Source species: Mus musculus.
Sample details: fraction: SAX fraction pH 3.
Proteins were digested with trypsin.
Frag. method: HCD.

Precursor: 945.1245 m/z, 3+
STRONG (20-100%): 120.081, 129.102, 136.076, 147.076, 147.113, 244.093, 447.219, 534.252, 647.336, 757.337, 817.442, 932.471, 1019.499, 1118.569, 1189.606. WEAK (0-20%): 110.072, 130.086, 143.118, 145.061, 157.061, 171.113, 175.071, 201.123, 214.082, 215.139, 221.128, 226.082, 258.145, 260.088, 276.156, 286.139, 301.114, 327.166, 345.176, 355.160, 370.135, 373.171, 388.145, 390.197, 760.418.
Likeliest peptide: SSSGSYGGVRGGSFSGTLAVSDGLLSGNEK [90%]
Mass error: -0.3 ppm; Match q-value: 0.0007; Species: Mus musculus; Precursor neutral mass: 2832.352 Da; Termini: one end was not made by the enzyme; Order taken from the database: S3-L18
Peaks accounted for:
  534.25 y5
  1019.50 y10
  817.44 y8
  447.22 y4
  647.34 y6
  1118.57 y11
  1189.61 y12
  932.47 y9
  136.08 immonium Y
  120.08 immonium F
  244.09 b3-H2O
  129.10 y1-H2O
  147.11 y1
  147.08 a2
  757.34 b17-H2O²⁺
  258.15 y2-H2O
  388.15 b5-H2O
  373.17 y3-NH3
  260.09 internal SDG
  171.11 internal AV
  301.11 b4-H2O
  175.07 b2
  215.14 internal TL
  143.12 internal AV-CO
  390.20 y3
  201.12 internal LS
  157.06 b2-H2O
  286.14 internal DGL
  276.16 y2
  145.06 internal SG
  760.42 y7
  130.09 y1-NH3